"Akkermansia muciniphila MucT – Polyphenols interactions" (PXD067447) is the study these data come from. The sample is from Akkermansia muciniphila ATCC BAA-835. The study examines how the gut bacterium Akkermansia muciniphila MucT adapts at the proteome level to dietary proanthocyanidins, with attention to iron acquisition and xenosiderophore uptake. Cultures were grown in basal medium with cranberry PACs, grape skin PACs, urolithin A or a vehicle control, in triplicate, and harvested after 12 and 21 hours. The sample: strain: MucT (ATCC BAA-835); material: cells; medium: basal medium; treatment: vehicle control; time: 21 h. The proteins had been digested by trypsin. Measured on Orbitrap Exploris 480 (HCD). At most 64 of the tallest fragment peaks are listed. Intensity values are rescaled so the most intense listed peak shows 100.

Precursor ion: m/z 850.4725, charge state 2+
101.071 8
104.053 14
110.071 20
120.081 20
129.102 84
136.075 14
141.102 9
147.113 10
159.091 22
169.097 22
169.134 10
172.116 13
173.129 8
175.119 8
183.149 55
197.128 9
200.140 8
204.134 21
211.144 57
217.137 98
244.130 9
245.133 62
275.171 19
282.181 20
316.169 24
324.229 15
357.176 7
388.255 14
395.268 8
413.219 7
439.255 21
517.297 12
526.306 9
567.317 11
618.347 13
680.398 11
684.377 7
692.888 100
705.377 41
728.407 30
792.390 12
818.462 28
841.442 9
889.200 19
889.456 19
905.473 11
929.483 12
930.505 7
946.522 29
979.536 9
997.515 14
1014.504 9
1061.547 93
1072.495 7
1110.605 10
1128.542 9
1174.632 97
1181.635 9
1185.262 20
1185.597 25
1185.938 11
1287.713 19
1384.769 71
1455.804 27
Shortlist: {"MIAPIIDQLSTELAGK": "confident, 99%"}
Elemental formula: C75H130N18O24S
Calculated mass: 1698.9226 Da
Matched intensity: 77%
Backbone bonds with an ion: 14 of 15
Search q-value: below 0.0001
Taxon: Akkermansia muciniphila
Measured neutral mass: 1698.930 Da
Order not fixed by the main ion series: M1-I2
Fragment ions: 101.071 imm Q, 104.053 imm M, 129.102 y1-H2O, 141.102 internal AP-CO, 147.113 y1, 169.097 internal AP, 183.149 internal PI-CO, 204.134 y2, 211.144 internal PI, 217.137 a2, 245.133 b2, 275.171 y3, 282.181 internal IAP, 316.169 b3, 324.229 internal PII, 357.176 internal IDQ, 388.255 y4, 395.268 internal IAPI, 413.219 b4, 439.255 internal PIID, 517.297 y5, 526.306 b5, 567.317 internal PIIDQ, 618.347 y6, 680.398 internal PIIDQL, 684.377 y13-NH3²⁺, 692.888 y13²⁺, 705.377 y7, 728.407 y14²⁺, 818.462 y8, 946.522 y9, 1061.547 y10, 1174.632 y11, 1287.713 y12, 1384.769 y13, 1455.804 y14